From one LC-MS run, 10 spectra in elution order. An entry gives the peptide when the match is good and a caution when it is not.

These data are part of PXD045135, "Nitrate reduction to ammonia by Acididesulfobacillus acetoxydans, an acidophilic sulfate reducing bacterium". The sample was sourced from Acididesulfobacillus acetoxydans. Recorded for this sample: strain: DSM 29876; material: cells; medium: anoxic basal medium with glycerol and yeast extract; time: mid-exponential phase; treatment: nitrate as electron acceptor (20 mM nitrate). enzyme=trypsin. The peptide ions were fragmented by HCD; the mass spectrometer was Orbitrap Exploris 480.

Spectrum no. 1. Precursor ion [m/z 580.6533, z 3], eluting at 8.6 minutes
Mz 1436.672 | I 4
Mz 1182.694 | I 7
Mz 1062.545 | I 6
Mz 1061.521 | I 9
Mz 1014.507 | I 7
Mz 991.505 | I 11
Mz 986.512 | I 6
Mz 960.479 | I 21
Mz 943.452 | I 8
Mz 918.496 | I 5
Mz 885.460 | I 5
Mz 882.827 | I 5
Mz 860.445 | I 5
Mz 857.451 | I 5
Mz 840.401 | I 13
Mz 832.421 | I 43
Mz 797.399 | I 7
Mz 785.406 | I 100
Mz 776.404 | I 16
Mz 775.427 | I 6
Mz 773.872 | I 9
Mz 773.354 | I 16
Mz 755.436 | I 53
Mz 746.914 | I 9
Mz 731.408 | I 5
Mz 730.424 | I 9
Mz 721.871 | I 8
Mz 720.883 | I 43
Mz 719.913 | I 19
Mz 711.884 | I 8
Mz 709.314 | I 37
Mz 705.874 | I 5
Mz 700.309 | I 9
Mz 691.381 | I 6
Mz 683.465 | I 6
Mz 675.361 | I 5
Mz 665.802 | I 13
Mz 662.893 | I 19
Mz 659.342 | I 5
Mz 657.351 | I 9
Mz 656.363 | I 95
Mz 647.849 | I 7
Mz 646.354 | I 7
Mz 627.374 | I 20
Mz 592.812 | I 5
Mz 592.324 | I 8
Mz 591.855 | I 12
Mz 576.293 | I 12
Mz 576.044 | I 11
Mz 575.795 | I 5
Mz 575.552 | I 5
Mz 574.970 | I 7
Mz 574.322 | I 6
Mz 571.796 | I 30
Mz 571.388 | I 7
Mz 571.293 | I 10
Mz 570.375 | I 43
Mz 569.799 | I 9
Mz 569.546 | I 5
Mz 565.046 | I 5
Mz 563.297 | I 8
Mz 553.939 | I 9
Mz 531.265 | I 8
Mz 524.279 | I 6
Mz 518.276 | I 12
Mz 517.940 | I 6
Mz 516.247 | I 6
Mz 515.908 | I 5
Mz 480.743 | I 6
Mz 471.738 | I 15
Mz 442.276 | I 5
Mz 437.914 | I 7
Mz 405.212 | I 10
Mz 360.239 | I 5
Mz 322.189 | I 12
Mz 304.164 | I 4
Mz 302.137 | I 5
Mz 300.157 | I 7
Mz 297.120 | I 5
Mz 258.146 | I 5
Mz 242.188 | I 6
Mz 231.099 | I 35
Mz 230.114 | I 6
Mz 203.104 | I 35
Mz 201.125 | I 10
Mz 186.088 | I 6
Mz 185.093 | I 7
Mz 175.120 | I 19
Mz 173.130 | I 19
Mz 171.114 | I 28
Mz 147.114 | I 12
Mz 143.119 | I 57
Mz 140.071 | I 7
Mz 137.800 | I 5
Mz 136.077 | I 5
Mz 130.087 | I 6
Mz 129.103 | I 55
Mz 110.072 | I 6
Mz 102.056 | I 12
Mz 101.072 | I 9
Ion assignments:
- 147.11: y1
- 360.24: y3
- 570.38: y5
- 683.47: y6
- 1182.69: y11
- 591.86: y11++
- 627.37: y12++
- 662.89: y13++
- 719.91: y14++
- 755.44: y15++
- 231.10: b2
- 302.14: b3
- 129.10: y1-H2O
- 130.09: y1-NH3
- 746.91: y15-NH3++
- 203.10: a2
- 186.09: int. AGG
- 101.07: immonium Q
- 102.06: immonium E
Likeliest peptide: TEANAAGGQEKIPIGRK (0.99)
Modified residues: none | Elemental formula: C73H126N24O25 | Bond coverage: 9 of 16 | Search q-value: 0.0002
Further peaks fit a co-eluting peptide: VTQGEQLTER, charge 2, m/z 580.80; its peaks: y1 175.12, b2 201.13, y2 304.16, y3 405.21, y5 646.35, y7 832.42, y8 960.48

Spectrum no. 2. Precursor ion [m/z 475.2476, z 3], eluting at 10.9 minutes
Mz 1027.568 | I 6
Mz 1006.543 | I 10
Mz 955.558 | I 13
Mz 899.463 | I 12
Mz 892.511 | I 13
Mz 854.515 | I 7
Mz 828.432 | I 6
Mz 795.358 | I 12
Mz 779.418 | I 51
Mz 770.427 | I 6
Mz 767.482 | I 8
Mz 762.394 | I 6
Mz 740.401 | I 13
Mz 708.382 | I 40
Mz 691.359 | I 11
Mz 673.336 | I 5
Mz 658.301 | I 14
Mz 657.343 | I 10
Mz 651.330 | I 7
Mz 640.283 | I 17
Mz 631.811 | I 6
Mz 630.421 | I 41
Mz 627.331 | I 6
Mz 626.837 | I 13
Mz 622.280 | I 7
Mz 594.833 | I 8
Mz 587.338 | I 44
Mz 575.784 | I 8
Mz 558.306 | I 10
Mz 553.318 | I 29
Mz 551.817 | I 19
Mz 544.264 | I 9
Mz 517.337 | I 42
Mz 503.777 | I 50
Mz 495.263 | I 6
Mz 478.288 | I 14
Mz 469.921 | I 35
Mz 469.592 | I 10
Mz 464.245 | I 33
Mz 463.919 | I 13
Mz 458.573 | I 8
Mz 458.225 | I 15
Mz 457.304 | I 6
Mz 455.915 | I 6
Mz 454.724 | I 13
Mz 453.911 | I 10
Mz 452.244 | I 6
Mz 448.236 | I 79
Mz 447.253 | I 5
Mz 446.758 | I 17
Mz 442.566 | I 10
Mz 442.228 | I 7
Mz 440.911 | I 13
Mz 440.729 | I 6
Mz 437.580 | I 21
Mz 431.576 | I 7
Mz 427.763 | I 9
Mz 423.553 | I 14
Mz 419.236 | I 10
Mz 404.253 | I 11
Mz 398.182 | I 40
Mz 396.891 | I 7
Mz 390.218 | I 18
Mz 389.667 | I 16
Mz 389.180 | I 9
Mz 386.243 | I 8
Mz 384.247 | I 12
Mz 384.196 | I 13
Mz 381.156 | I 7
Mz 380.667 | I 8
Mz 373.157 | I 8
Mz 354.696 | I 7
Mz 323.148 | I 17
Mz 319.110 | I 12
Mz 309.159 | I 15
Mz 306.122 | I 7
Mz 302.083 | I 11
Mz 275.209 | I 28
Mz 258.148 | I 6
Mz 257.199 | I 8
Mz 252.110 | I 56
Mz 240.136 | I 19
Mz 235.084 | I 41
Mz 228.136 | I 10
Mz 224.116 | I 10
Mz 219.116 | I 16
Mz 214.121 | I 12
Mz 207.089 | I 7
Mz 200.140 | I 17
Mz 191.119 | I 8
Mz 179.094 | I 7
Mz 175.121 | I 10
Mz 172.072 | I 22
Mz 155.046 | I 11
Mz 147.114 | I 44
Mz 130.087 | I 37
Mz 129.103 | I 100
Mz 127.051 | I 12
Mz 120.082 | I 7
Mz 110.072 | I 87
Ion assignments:
- 147.11: y1
- 708.38: y6
- 354.70: y6++
- 779.42: y7
- 390.22: y7++
- 892.51: y8
- 446.76: y8++
- 1006.54: y9
- 503.78: y9++
- 553.32: y10++
- 626.84: y11++
- 172.07: b2
- 319.11: b3
- 129.10: y1-H2O
- 130.09: y1-NH3
- 258.15: y2-NH3
- 691.36: y6-NH3
- 762.39: y7-NH3
- 495.26: y9-NH3++
- 594.83: y11-CH4SO++
- 155.05: b2-NH3
- 302.08: b3-NH3
- 453.91: precursor-CH4SO+++
- 448.24: int. AGYR
Likeliest peptide: GNM(ox)VNLAGYRGQK (0.99)
Modified residues: oxidation on M3 | Elemental formula: C59H98N20O19S | Bond coverage: 7 of 12 | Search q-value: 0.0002
Further peaks fit a co-eluting peptide: NHAFTSHILEKK, charge 3, m/z 475.60; its peaks: b2 252.11, y2 275.21, b3 323.15, y3 404.25, y4 517.34, y5 630.42, b6 658.30, y6 767.48, b7 795.36, y7 854.52

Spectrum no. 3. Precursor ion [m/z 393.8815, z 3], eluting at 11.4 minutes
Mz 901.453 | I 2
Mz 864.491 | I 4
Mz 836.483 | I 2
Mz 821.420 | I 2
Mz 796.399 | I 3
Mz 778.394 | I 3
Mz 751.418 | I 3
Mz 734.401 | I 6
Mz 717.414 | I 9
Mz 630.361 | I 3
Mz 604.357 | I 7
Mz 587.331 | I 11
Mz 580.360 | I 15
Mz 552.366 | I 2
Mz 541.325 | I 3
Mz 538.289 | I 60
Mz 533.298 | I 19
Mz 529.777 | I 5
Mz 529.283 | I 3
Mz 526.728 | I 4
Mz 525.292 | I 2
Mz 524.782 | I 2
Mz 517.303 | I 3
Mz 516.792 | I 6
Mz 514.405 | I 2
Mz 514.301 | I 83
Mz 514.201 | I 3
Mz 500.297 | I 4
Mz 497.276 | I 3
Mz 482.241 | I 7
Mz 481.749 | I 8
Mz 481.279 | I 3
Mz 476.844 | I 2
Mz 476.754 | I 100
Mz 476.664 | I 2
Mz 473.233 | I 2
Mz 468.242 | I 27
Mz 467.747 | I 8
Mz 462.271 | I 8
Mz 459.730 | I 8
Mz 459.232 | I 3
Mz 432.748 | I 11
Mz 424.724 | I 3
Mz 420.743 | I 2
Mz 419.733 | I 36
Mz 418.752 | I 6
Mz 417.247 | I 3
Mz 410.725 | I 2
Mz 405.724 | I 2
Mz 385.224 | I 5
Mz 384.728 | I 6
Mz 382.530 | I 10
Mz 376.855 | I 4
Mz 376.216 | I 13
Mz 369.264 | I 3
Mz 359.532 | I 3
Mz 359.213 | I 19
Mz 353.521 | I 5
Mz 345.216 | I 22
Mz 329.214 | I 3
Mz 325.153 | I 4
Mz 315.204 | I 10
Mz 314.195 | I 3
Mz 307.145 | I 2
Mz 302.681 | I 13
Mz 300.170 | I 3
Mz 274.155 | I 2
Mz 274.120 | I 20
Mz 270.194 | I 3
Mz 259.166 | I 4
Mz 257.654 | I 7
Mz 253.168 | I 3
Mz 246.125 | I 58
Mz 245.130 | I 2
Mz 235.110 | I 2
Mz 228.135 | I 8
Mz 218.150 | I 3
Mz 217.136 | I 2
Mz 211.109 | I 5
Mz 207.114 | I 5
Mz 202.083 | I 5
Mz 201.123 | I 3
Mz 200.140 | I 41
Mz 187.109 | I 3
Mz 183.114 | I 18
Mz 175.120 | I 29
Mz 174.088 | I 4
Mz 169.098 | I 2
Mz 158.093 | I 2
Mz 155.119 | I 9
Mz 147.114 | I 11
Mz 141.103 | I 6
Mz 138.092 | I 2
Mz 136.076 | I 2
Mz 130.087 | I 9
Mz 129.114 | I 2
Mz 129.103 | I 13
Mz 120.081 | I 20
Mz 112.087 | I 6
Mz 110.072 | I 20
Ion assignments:
- 175.12: y1
- 259.17: y4++
- 604.36: y5
- 302.68: y5++
- 751.42: y6
- 376.22: y6++
- 419.73: y7++
- 476.75: y8++
- 533.30: y9++
- 228.14: b2
- 158.09: y1-NH3
- 314.20: y2-NH3
- 500.30: y4-NH3
- 587.33: y5-NH3
- 734.40: y6-NH3
- 410.73: y7-H2O++
- 467.75: y8-H2O++
- 468.24: y8-NH3++
- 524.78: y9-NH3++
- 211.11: b2-NH3
- 325.15: b3-NH3
- 200.14: a2
- 112.09: immonium R-NH3
- 120.08: immonium F
- 129.11: immonium R
Likeliest peptide: NLNSFSSVRR (0.99)
Modified residues: none | Elemental formula: C49H82N18O16 | Bond coverage: 7 of 9 | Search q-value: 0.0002
Further peaks fit a co-eluting peptide: IRVPGGHFPAK, charge 3, m/z 393.57; its peaks: y1 147.11, y2 218.15, b2 270.19, y3 315.20, b3 369.26, y4 462.27, b6 580.36, b7 717.41, b8 864.49

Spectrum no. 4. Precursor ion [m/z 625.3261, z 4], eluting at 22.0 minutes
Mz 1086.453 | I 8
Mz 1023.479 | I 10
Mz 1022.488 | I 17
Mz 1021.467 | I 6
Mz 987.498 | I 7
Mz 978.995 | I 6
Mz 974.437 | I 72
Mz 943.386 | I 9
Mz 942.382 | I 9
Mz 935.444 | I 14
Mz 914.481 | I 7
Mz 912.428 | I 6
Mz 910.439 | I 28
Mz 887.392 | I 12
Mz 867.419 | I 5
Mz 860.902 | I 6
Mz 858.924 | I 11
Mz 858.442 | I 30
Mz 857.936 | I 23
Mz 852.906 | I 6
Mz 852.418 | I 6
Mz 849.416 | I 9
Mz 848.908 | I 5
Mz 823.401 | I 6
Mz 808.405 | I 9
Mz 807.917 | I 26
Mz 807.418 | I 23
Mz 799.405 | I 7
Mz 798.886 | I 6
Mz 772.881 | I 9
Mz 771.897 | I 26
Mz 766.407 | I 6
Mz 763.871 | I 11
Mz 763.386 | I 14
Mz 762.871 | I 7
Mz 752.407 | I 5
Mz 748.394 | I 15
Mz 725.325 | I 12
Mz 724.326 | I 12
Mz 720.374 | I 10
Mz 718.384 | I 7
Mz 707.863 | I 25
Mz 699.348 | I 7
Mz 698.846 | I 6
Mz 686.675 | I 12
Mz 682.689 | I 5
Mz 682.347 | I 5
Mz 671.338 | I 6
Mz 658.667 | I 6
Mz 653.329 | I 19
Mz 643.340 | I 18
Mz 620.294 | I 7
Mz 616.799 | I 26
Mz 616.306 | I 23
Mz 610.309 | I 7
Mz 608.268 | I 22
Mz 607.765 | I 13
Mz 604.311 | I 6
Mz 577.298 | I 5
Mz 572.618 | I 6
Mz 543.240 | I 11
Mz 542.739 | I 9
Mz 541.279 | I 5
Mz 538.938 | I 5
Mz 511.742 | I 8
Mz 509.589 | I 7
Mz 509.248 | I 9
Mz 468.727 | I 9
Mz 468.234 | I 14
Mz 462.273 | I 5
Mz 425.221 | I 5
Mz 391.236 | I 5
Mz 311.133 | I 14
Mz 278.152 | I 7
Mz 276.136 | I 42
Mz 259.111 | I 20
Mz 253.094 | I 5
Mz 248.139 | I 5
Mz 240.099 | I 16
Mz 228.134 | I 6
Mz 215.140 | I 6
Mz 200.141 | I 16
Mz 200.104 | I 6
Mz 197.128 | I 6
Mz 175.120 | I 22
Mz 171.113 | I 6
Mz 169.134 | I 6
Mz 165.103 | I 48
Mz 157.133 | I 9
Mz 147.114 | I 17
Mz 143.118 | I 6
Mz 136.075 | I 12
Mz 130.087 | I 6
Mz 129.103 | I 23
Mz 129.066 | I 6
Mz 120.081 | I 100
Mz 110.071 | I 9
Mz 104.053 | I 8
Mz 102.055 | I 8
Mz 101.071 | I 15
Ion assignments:
- 175.12: y1
- 643.34: y10++
- 707.86: y11++
- 771.90: y12++
- 807.42: y13++
- 857.94: y14++
- 914.48: y15++
- 979.00: y16++
- 686.68: y17+++
- 671.34: b6
- 698.85: y11-H2O++
- 699.35: y11-NH3++
- 763.39: y12-NH3++
- 798.89: y13-NH3++
- 849.42: y14-NH3++
- 240.10: b2-NH3
- 311.13: b3-NH3
- 653.33: b6-H2O
- 766.41: b7-H2O
- 101.07: a1
- 102.06: immonium E
- 807.92: y13++ iso1
- 858.44: y14++ iso1
Likeliest peptide: QQALTELTAQEAQLENERNRR (0.90)
Modified residues: none | Elemental formula: C101H172N36O38 | Bond coverage: 9 of 20 | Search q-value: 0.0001

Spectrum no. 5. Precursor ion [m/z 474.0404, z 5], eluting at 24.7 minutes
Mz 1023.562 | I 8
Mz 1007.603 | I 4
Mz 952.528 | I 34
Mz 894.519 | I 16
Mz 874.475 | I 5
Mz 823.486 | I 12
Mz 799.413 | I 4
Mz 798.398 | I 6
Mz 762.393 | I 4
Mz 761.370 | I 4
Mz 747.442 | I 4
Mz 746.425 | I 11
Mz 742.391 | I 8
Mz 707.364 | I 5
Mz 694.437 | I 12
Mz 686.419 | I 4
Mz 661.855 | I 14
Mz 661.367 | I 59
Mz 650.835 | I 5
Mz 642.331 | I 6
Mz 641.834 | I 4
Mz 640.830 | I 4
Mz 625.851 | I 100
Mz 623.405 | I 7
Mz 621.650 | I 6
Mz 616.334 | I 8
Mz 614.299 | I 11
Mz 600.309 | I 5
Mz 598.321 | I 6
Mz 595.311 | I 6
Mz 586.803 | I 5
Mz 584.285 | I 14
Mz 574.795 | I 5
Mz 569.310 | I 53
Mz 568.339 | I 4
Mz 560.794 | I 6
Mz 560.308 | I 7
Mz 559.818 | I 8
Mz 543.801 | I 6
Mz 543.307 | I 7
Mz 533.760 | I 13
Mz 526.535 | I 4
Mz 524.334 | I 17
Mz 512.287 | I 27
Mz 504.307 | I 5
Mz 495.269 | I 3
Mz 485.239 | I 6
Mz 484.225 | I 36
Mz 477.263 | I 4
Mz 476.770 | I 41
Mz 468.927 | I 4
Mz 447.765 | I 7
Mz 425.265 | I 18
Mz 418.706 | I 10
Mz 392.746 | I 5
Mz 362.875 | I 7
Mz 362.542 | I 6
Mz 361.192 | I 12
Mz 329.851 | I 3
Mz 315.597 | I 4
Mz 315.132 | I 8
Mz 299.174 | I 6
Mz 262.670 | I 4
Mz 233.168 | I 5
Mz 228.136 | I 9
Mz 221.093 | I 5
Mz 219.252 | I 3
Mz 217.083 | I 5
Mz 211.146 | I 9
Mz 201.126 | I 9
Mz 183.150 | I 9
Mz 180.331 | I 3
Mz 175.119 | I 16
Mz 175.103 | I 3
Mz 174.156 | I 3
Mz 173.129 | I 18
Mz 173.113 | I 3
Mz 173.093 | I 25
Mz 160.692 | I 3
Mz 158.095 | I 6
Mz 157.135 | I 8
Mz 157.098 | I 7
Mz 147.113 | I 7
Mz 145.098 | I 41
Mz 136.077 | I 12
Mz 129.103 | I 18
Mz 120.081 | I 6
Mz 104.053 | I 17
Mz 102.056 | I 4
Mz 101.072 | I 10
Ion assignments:
- 175.12: y1
- 361.19: y5++
- 418.71: y6++
- 484.23: y7++
- 533.76: y8++
- 584.29: y9++
- 640.83: y10++
- 621.65: y15+++
- 707.36: y17+++
- 600.31: b10++
- 650.84: b11++
- 158.10: y1-NH3
- 641.83: b11-H2O++
- 102.06: immonium E
- 104.05: immonium M
- 120.08: immonium F
- 642.33: b11-H2O++ iso1
Likeliest peptide: MDEKSERIPLTVMDFNRER (0.99)
Modified residues: none | Elemental formula: C99H164N30O33S2 | Bond coverage: 9 of 18 | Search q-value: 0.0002
Further peaks fit a co-eluting peptide: VGEQIAEAVVLHR, charge 3, m/z 474.27; its peaks: b2 157.10, y3 425.27, y4 524.33, b6 598.32, y5 623.41, y6 694.44, b8 798.40, y7 823.49, y8 894.52, y9 1007.60

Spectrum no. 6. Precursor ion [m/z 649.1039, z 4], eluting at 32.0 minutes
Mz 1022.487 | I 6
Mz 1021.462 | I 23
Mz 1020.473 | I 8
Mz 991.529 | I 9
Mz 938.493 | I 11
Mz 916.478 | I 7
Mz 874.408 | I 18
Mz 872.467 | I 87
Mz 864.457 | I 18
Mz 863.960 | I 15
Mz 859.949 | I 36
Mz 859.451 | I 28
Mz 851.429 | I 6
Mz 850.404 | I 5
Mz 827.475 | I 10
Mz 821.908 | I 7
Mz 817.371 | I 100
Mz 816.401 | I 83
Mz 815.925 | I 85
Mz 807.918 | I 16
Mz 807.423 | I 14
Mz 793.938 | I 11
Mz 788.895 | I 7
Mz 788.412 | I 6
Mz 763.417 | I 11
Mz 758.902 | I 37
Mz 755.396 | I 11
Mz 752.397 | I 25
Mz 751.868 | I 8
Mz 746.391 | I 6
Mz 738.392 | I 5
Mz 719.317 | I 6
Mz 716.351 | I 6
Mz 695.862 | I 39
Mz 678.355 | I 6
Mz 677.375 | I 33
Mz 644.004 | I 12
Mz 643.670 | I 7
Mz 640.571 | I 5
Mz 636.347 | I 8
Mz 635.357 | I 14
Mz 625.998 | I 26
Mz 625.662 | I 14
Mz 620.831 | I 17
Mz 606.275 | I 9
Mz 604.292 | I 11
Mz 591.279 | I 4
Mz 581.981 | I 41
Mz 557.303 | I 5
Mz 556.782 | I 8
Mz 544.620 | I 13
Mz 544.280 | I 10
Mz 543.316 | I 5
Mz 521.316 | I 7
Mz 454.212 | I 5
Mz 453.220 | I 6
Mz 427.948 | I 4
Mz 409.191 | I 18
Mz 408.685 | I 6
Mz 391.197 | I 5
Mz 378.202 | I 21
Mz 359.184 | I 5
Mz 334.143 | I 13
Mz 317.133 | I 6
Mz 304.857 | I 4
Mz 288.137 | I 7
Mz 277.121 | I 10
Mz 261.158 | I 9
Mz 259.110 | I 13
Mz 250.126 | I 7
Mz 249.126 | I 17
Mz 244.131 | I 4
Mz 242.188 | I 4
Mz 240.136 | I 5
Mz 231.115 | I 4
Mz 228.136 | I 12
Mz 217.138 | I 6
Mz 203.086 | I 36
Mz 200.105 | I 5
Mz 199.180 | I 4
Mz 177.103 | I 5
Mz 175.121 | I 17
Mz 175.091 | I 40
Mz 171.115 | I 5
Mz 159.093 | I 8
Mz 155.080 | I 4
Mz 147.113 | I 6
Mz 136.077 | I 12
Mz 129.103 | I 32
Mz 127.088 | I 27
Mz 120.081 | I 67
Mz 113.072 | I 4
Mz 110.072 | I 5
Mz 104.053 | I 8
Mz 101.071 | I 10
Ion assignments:
- 147.11: y1
- 261.16: y2
- 521.32: y4
- 635.36: y5
- 763.42: y6
- 991.53: y8
- 695.86: b13++
- 752.40: b14++
- 859.45: b16++
- 129.10: y1-H2O
- 244.13: y2-NH3
- 746.39: y6-NH3
- 101.07: immonium Q
- 110.07: immonium H
- 120.08: immonium F
- 859.95: b16++ iso1
Likeliest peptide: GTTLIHNAAREPEIVDLQNFLNK (0.90)
Modified residues: none | Elemental formula: C114H185N33O36 | Bond coverage: 9 of 22 | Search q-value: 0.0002

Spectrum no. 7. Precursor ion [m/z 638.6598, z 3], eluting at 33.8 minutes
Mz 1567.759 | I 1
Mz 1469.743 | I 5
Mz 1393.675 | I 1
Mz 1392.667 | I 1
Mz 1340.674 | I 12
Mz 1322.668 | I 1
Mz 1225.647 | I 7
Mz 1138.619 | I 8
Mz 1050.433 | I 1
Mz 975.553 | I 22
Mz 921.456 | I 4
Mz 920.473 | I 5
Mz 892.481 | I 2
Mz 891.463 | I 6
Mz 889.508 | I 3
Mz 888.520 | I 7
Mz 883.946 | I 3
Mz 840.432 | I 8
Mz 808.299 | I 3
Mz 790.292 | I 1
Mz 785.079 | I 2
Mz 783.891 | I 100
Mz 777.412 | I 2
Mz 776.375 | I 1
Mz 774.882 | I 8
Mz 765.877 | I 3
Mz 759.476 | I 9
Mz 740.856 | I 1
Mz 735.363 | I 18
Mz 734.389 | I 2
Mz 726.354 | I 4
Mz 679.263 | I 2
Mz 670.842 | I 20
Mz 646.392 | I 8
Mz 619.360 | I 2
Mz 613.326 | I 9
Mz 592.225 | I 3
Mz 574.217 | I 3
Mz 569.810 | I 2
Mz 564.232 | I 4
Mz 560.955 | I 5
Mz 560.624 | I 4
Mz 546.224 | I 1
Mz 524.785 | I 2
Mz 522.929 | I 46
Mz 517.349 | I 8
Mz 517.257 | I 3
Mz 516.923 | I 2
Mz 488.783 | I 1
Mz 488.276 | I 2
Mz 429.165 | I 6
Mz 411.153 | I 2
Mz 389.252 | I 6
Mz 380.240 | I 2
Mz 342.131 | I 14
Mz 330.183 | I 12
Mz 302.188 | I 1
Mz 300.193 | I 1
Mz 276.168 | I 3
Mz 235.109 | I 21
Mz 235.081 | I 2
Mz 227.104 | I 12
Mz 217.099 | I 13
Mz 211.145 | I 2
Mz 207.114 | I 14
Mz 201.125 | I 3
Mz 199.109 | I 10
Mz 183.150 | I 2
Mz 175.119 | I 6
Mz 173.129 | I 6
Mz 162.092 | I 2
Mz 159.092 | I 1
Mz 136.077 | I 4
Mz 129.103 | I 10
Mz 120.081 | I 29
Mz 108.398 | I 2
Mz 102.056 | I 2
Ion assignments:
- 175.12: y1
- 276.17: y2
- 389.25: y3
- 517.35: y4
- 646.39: y5
- 759.48: y6
- 380.24: y6++
- 888.52: y7
- 975.55: y8
- 488.28: y8++
- 1138.62: y9
- 569.81: y9++
- 1225.65: y10
- 613.33: y10++
- 1340.67: y11
- 670.84: y11++
- 735.36: y12++
- 783.89: y13++
- 522.93: y13+++
- 840.43: y14++
- 560.62: y14+++
- 883.95: y15++
- 235.11: b2
- 1322.67: y11-H2O
- 726.35: y12-H2O++
- 774.88: y13-H2O++
- 217.10: b2-H2O
- 330.18: b3-H2O
- 207.11: a2
- 173.13: int. SL-CO
- 183.15: int. LP-CO
- 199.11: int. PE-CO
- 201.13: int. SL
- 211.15: int. LP
- 227.10: int. PE
- 342.13: int. PED
- 429.17: int. PEDS
- 592.23: int. PEDSY
- 679.26: int. PEDSYS
- 102.06: immonium E
- 120.08: immonium F
- 136.08: immonium Y
- 560.96: y14+++ iso1
Likeliest peptide: FSLPEDSYSELEKLTR (0.99)
Modified residues: none | Elemental formula: C85H132N20O30 | Bond coverage: 15 of 15 | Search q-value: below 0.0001

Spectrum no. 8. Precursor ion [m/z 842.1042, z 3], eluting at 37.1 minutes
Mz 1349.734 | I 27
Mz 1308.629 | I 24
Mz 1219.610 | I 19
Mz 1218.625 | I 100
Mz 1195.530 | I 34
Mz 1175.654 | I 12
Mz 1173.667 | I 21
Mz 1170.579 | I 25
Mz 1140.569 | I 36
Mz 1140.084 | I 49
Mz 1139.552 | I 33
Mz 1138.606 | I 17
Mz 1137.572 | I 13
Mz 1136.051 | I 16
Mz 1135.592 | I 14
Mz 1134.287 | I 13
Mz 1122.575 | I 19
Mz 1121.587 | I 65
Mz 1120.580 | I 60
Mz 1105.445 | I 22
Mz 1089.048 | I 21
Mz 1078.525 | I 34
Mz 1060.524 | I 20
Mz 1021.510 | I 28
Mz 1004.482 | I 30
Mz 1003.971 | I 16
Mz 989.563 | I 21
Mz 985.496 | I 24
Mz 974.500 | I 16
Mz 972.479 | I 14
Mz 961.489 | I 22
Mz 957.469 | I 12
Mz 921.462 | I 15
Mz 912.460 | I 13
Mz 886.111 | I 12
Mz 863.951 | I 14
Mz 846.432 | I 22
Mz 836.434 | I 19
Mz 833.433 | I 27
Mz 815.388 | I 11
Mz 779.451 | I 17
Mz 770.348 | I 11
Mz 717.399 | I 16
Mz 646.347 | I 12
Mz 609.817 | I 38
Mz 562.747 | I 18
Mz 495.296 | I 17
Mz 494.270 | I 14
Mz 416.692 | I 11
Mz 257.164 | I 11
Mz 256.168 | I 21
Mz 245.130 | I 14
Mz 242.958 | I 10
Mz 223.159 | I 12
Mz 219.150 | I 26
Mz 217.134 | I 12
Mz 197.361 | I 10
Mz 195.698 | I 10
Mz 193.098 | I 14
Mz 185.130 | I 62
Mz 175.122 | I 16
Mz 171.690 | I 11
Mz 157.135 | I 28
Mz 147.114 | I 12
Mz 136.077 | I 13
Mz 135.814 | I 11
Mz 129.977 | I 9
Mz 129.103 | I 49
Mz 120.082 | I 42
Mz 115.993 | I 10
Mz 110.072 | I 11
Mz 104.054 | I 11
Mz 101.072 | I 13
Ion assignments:
- 175.12: y1
- 1120.58: y10
- 1349.73: y12
- 863.95: y15++
- 921.46: y16++
- 985.50: y18++
- 1078.53: y20++
- 1170.58: y22++
- 185.13: b2
- 256.17: b3
- 1140.08: b22++
- 912.46: y16-H2O++
- 157.14: a2
- 836.43: precursor-NH3+++
- 104.05: immonium M
- 120.08: immonium F
- 136.08: immonium Y
- 1121.59: y10 iso1
Likeliest peptide: IAALDAGADDYVTKPFSMGELLAR (0.90)
Modified residues: none | Elemental formula: C112H178N28O36S | Bond coverage: 10 of 23 | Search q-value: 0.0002

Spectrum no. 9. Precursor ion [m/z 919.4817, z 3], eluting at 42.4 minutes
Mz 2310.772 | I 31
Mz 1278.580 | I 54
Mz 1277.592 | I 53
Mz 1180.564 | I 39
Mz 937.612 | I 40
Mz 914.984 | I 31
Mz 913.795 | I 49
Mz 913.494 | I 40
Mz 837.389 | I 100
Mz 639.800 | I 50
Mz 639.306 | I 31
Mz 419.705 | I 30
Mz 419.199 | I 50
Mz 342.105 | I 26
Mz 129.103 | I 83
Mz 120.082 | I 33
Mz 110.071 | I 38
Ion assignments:
- 837.39: y7
- 419.20: y7++
- 1277.59: y11
- 937.61: b9
- 913.80: precursor-NH3+++
- 110.07: immonium H
Likeliest peptide: KIGVDVILVDAQDLPDLDPESPDHR (0.60)

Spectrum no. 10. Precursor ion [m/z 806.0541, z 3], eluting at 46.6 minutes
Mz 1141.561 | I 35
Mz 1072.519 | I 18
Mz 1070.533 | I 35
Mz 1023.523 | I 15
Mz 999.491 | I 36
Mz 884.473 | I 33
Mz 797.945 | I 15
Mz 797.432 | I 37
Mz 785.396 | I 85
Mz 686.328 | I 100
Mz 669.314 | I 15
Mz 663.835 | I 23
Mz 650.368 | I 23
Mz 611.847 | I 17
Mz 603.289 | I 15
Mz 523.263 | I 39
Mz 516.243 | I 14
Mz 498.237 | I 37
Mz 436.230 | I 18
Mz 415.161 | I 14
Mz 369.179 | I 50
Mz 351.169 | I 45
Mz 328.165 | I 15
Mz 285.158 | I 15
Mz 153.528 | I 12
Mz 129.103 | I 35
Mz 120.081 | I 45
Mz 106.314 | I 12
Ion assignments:
- 436.23: y3
- 523.26: y4
- 686.33: y5
- 785.40: y6
- 884.47: y7
- 999.49: y8
- 1070.53: y9
- 1141.56: y10
- 369.18: b4
- 516.24: b5
- 351.17: b4-H2O
- 498.24: b5-H2O
- 415.16: int. QNGD
- 120.08: immonium F
Likeliest peptide: (pyro)-QGVTFQNGDPFTAADVVYSFNR (0.90)
Modified residues: cyclisation to pyroglutamate on the N-terminus | Elemental formula: C109H154N28O35 | Bond coverage: 10 of 21 | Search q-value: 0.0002